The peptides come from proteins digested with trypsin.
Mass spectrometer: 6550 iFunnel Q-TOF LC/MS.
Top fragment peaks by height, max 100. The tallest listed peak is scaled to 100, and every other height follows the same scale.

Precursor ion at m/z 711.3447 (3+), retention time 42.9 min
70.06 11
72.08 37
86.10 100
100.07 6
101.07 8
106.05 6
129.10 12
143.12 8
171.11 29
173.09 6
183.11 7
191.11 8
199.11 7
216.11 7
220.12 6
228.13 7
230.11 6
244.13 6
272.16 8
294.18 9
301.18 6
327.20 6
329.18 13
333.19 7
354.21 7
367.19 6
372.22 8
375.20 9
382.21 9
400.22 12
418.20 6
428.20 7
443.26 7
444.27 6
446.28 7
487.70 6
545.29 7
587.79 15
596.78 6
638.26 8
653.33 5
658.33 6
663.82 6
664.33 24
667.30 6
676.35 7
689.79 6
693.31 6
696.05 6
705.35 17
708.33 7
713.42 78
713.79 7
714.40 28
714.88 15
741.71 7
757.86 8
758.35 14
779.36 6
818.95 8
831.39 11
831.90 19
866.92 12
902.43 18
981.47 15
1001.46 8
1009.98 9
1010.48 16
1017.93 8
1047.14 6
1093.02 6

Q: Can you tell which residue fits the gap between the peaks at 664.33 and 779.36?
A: The observed gap, 115.03, agrees with the residue mass of aspartate (D), 115.03.

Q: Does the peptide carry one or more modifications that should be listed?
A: Modifications to report: none.

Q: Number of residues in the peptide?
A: Length: 21 residues.

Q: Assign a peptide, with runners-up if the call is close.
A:
  LGGTAAFVDAEHALDPGYAEK, probability 99%

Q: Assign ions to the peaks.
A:
| m/z | ion |
|---|---|
| 664.33 | y6 |
| 779.36 | y7 |
| 708.33 | y13^2 |
| 757.86 | y14^2 |
| 831.39 | y15^2 |
| 866.92 | y16^2 |
| 902.43 | y17^2 |
| 981.47 | y19^2 |
| 1009.98 | y20^2 |
| 171.11 | b2 |
| 228.13 | b3 |
| 329.18 | b4 |
| 400.22 | b5 |
| 129.10 | y1-H2O |
| 1001.46 | y20-NH3^2 |
| 382.21 | b5-H2O |
| 143.12 | a2 |
| 372.22 | a5 |
| 705.35 | p-H2O^3 |
| 173.09 | TA internal |
| 230.11 | GTA internal |
| 70.06 | immonium P |
| 72.08 | immonium V |
| 86.10 | immonium L/I |
| 831.90 | y15^2 isotope |
| 1010.48 | y20^2 isotope |